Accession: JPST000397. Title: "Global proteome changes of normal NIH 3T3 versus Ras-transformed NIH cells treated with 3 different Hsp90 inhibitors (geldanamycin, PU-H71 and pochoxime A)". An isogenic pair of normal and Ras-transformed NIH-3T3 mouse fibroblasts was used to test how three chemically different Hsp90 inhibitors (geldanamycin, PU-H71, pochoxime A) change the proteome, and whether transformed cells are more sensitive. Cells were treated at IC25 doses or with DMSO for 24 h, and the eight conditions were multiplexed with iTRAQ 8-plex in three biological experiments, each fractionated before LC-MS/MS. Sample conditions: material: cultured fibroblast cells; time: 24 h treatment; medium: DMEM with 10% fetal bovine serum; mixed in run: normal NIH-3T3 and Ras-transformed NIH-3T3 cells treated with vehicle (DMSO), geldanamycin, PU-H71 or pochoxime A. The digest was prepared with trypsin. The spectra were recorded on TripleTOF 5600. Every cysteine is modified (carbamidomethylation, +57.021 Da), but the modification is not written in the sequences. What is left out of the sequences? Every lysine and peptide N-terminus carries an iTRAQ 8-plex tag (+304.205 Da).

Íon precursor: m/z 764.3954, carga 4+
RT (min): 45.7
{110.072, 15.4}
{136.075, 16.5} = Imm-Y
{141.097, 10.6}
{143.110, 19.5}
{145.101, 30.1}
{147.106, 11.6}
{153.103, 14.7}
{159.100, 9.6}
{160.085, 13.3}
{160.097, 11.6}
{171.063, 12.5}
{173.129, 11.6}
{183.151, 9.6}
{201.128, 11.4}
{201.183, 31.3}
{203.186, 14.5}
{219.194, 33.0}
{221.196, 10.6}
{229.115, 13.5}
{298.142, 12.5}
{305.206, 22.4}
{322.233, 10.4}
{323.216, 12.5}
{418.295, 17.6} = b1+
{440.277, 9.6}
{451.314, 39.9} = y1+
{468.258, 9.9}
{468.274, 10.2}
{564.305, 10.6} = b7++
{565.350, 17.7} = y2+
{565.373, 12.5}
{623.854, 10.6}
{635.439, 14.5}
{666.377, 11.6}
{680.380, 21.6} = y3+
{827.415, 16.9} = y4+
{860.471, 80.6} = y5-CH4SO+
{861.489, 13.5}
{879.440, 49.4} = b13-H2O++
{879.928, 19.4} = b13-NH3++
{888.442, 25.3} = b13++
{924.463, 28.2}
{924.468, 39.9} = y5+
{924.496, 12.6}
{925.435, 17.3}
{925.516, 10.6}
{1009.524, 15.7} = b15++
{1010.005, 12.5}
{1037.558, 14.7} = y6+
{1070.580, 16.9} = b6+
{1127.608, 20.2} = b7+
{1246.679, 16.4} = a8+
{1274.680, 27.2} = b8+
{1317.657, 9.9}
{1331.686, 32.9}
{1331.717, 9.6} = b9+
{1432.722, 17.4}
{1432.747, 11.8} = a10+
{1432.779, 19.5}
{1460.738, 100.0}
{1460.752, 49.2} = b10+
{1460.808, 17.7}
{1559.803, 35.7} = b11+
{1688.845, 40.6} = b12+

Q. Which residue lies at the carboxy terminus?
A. The residue is lysine (K).

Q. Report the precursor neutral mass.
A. 3053.552 Da, obtained as 4 × (m/z − 1.00728).

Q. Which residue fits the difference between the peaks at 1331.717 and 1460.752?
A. The step is 129.035; glutamate (E) has residue mass 129.043 and matches it.

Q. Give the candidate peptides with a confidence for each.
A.
- IREYFGGFGEVESIELPM(+15.99)DNK 99%

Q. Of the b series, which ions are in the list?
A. b1, b6, b7, b8, b9, b10, b11, b12, b13 and b15.

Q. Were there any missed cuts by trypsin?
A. 1 (after R2).